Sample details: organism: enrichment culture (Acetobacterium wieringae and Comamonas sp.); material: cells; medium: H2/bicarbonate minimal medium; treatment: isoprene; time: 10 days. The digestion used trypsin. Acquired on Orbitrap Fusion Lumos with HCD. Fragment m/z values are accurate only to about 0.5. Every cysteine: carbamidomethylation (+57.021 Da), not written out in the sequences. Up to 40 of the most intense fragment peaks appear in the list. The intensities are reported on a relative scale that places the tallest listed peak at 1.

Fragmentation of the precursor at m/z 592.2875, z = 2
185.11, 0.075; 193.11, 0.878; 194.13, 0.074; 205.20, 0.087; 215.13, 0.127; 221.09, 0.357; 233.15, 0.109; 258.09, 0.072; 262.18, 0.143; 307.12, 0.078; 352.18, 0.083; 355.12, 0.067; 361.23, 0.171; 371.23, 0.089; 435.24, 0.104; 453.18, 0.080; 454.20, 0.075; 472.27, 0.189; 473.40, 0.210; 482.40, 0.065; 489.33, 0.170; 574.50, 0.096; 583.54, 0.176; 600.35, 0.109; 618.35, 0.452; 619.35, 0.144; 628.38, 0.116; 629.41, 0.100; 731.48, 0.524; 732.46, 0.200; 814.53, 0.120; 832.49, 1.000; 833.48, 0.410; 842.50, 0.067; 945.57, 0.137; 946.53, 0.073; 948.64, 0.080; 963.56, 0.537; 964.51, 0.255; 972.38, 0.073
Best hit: GYMTIEQVDK
ID confidence: very high, 99%
Formula: C51H82N12O18S
Calculated mass: 1182.5591 Da
Precursor mass error: +1.2 ppm
Share of listed intensity explained: 82%
Precursor neutral mass: 1182.560 Da
Residues the ladder does not order: G1-Y2, D9-K10
Labelled peaks: y2 (262.18) | y3 (361.23) | y4 (489.33) | y5 (618.35) | y6 (731.48) | y7 (832.49) | y8 (963.56) | y8^2+ (482.40) | b2 (221.09) | b3 (352.18) | b4 (453.18) | y4-NH3 (472.27) | y5-H2O (600.35) | y7-H2O (814.53) | y8-H2O (945.57) | y8-H2O^2+ (473.40) | b4-H2O (435.24) | a2 (193.11) | p-H2O^2+ (583.54) | y5 M+1 (619.35) | y6 M+1 (732.46) | y7 M+1 (833.48) | y8 M+1 (964.51)